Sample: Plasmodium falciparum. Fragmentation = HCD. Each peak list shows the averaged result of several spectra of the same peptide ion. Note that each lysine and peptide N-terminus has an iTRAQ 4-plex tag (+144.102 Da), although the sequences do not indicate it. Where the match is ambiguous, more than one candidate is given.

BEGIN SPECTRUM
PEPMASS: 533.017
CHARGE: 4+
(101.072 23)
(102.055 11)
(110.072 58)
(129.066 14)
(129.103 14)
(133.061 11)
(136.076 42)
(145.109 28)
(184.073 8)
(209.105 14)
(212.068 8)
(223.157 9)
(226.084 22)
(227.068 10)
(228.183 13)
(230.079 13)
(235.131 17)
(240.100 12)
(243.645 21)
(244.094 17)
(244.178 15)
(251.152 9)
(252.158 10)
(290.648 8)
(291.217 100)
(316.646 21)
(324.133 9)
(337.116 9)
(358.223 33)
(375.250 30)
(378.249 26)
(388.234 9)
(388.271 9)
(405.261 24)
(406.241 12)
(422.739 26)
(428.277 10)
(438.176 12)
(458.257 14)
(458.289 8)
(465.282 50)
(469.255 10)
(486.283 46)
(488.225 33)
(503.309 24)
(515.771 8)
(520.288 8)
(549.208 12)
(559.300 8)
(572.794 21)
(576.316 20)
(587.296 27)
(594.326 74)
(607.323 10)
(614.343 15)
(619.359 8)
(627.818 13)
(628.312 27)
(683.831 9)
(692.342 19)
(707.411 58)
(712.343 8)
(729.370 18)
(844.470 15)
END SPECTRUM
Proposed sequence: VNQQDQQNDAHIESSK (confidence 99%)
Modifications: only the fixed ones; Monoisotopic mass: 2128.0389 Da; Share of listed intensity explained: 64%; Bond coverage: 14 of 15; Order taken from the database: none
Matched peaks:
  101.072 Imm-Q
  102.055 Imm-E
  110.072 Imm-H
  145.109 cleaved tag
  209.105 int(AH)
  223.157 int(HI-CO)
  230.079 int(ND)
  244.094 int(QD)
  244.178 b1
  251.152 int(HI)
  291.217 y1
  324.133 int(DAH)
  358.223 b2
  378.249 y2
  422.739 y6++
  438.176 int(NDAH)
  458.257 y7++
  458.289 a3
  465.282 y3
  469.255 b3-NH3
  486.283 b3
  515.771 y8++
  572.794 y9++
  576.316 y4-H2O
  594.326 y4
  614.343 b4
  627.818 y10-H2O++
  628.312 y10-NH3++
  692.342 y11-NH3++
  707.411 y5
  712.343 b5-NH3
  729.370 b5
  844.470 y6